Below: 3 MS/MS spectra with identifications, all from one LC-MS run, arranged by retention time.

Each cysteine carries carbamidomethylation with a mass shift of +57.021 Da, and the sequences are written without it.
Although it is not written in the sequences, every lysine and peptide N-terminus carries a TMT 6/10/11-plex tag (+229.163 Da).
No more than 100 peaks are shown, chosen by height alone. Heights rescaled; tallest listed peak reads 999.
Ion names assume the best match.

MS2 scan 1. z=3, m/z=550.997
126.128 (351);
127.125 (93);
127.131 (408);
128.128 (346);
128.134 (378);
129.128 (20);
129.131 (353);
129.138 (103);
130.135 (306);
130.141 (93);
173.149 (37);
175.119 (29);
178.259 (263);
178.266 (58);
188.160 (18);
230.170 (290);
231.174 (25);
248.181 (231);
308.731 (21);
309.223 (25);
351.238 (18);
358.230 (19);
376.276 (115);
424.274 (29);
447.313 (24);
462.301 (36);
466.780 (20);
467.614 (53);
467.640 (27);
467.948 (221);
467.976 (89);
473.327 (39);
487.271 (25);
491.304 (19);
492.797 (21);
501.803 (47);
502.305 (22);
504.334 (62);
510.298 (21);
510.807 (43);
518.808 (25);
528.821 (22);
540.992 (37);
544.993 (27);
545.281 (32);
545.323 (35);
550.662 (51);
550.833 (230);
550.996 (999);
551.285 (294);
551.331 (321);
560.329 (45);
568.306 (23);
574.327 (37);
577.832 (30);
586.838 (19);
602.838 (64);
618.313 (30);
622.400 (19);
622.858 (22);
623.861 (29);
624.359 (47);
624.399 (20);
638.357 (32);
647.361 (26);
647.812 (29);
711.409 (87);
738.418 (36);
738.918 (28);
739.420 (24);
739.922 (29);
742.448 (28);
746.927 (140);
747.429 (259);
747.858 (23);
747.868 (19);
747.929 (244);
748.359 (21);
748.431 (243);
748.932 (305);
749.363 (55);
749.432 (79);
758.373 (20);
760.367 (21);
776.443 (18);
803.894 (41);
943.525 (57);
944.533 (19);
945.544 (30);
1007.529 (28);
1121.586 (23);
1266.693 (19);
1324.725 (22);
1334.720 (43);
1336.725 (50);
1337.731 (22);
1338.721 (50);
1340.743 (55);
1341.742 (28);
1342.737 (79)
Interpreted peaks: 376.28 -> y1 +K | 447.31 -> y2 +A | 504.33 -> y3 +G | 776.44 -> y6 +GSQ | 1007.53 -> y9 +GSS | 351.24 -> b3^2 +GKG | 466.78 -> b6^2 +SSG | 510.30 -> b7^2 +S | 574.33 -> b8^2 +Q | 602.84 -> b9^2 +G | 638.36 -> b10^2 +A | 544.99 -> p-H2O^3 | 545.32 -> p-NH3^3 | 551.00 -> p^3 | 230.17 -> whole tag | 126.13 -> reporter ion | 127.13 -> reporter ion | 127.13 -> reporter ion | 128.13 -> reporter ion | 128.13 -> reporter ion | 129.13 -> reporter ion | 129.13 -> reporter ion | 129.14 -> reporter ion | 130.14 -> reporter ion | 130.14 -> reporter ion | 231.17 -> whole tag iso1 | 551.33 -> p^3 iso1
Sequences that fit:
- GKGSSGSQGAK - 0.90

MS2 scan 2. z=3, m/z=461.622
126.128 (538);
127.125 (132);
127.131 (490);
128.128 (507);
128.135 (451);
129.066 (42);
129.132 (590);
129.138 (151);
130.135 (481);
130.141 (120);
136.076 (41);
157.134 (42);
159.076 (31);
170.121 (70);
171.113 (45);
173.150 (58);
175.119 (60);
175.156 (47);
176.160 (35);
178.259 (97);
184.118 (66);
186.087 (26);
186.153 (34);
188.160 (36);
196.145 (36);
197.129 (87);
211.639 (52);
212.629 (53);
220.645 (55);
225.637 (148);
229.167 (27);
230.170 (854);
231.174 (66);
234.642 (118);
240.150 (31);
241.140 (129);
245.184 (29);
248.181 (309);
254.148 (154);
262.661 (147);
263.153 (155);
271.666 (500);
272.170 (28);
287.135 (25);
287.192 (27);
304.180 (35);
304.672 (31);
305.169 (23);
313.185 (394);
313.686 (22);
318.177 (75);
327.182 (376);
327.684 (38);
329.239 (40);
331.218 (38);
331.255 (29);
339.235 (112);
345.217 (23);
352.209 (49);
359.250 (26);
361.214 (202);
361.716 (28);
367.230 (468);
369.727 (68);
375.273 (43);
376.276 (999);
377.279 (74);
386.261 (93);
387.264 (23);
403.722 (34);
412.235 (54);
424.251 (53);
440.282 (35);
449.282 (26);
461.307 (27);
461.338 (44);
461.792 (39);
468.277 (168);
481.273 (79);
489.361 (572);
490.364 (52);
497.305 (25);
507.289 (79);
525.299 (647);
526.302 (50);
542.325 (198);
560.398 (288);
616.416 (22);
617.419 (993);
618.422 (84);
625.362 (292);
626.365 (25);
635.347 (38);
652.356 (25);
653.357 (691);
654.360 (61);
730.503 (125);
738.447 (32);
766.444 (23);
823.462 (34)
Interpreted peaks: 376.28 -> y1 +K | 489.36 -> y2 +L | 245.18 -> y2^2 | 560.40 -> y3 +A | 617.42 -> y4 +G | 730.50 -> y5 +I | 367.23 -> b1 +H | 184.12 -> b1^2 | 468.28 -> b2 +T | 234.64 -> b2^2 | 525.30 -> b3 +G | 263.15 -> b3^2 | 653.36 -> b4 +Q | 327.18 -> b4^2 | 766.44 -> b5 +I | 823.46 -> b6 +G | 412.24 -> b6^2 | 359.25 -> y1-NH3 | 225.64 -> b2-H2O^2 | 507.29 -> b3-H2O | 254.15 -> b3-H2O^2 | 635.35 -> b4-H2O | 318.18 -> b4-H2O^2 | 403.72 -> b6-NH3^2 | 339.24 -> a1 | 440.28 -> a2 | 497.31 -> a3 | 625.36 -> a4 | 738.45 -> a5 | 129.07 -> int GA | 159.08 -> int TG | 171.11 -> int IG | 186.09 -> int GQ | 287.14 -> int TGQ | 230.17 -> whole tag | 126.13 -> reporter ion | 127.13 -> reporter ion | 127.13 -> reporter ion | 128.13 -> reporter ion | 128.14 -> reporter ion | 129.13 -> reporter ion | 129.14 -> reporter ion | 130.14 -> reporter ion | 130.14 -> reporter ion | 231.17 -> whole tag iso1 | 327.68 -> b4^2 iso1 | 377.28 -> y1 iso1 | 490.36 -> y2 iso1 | 526.30 -> b3 iso1 | 618.42 -> y4 iso1 | 626.37 -> a4 iso1 | 654.36 -> b4 iso1
Sequences that fit:
- HTGQIGALK - 0.99

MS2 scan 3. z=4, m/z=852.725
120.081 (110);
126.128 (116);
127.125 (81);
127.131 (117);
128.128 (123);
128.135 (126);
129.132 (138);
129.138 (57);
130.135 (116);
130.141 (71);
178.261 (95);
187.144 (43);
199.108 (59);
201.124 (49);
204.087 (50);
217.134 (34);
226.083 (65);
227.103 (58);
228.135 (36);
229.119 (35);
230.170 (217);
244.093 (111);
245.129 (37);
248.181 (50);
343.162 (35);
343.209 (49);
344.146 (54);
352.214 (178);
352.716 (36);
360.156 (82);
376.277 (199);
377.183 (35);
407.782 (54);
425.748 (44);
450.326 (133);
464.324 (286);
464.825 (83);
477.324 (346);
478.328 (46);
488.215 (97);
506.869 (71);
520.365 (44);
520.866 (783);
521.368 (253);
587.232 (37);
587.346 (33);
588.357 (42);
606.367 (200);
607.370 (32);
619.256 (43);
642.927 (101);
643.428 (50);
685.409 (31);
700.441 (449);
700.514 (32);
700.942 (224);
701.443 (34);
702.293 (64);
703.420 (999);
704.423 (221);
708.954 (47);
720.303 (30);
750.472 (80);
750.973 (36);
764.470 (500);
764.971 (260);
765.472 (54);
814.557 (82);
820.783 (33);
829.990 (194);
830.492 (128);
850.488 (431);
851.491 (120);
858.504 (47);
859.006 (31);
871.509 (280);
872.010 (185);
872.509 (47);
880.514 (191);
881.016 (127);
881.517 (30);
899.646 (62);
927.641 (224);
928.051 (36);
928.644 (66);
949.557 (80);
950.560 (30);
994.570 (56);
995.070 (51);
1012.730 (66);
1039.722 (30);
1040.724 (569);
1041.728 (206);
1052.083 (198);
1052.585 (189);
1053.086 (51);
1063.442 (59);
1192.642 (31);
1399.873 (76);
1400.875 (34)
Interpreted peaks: 376.28 -> y1 +K | 477.32 -> y2 +T | 606.37 -> y3 +E | 703.42 -> y4 +P | 352.21 -> y4^2 | 850.49 -> y5 +F | 425.75 -> y5^2 | 949.56 -> y6 +V | 1192.64 -> y8 +NE | 700.51 -> b2 +IK | 814.56 -> b3 +N | 407.78 -> b3^2 | 927.64 -> b4 +I | 464.32 -> b4^2 | 1040.72 -> b5 +I | 520.87 -> b5^2 | 642.93 -> b7^2 +PF | 1399.87 -> b8 +D | 700.44 -> b8^2 | 764.47 -> b9^2 +Q | 829.99 -> b10^2 +M | 880.51 -> b11^2 +T | 994.57 -> b13^2 +ID | 1052.08 -> b14^2 +D | 588.36 -> y3-H2O | 685.41 -> y4-H2O | 343.21 -> y4-H2O^2 | 871.51 -> b11-H2O^2 | 928.05 -> b12-H2O^2 | 899.65 -> a4 | 1012.73 -> a5 | 199.11 -> int PE-CO | 201.12 -> int ID-CO | 217.13 -> int PF-CO | 227.10 -> int PE | 228.14 -> int NI | 229.12 -> int ID | 244.09 -> int DQ | 245.13 -> int PF | 343.16 -> int DLN | 344.15 -> int IDD | 360.16 -> int PFD | 488.22 -> int PFDQ | 619.26 -> int PFDQM | 720.30 -> int PFDQMT | 120.08 -> immonium F | 230.17 -> whole tag | 126.13 -> reporter ion | 127.13 -> reporter ion | 127.13 -> reporter ion | 128.13 -> reporter ion | 128.14 -> reporter ion | 129.13 -> reporter ion | 129.14 -> reporter ion | 130.14 -> reporter ion | 130.14 -> reporter ion | 352.72 -> y4^2 iso1 | 464.83 -> b4^2 iso1 | 478.33 -> y2 iso1 | 521.37 -> b5^2 iso1 | 607.37 -> y3 iso1 | 643.43 -> b7^2 iso1 | 700.94 -> b8^2 iso1 | 701.44 -> b8^2 iso2 | 704.42 -> y4 iso1 | 764.97 -> b9^2 iso1 | 765.47 -> b9^2 iso2 | 830.49 -> b10^2 iso1 | 851.49 -> y5 iso1 | 872.01 -> b11-H2O^2 iso1 | 872.51 -> b11-H2O^2 iso2 | 881.02 -> b11^2 iso1 | 881.52 -> b11^2 iso2 | 928.64 -> b4 iso1 | 950.56 -> y6 iso1 | 995.07 -> b13^2 iso1 | 1041.73 -> b5 iso1 | 1052.59 -> b14^2 iso1 | 1053.09 -> b14^2 iso2 | 1400.88 -> b8 iso1
Sequences that fit:
- IKNIIPFDQMTIDDLNEVFPETK - 0.99

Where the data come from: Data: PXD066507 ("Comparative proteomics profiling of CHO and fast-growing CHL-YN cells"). Sample source (organism): Cricetulus griseus. Conditions of this sample: tmt channels: CHO-K1-IgG cells, CHL-YN-IgG cells, lung tissue (triplicates); fraction: 12. The enzyme used for digestion was trypsin. The measurements used Orbitrap Fusion Lumos as the mass spectrometer and HCD for fragmentation.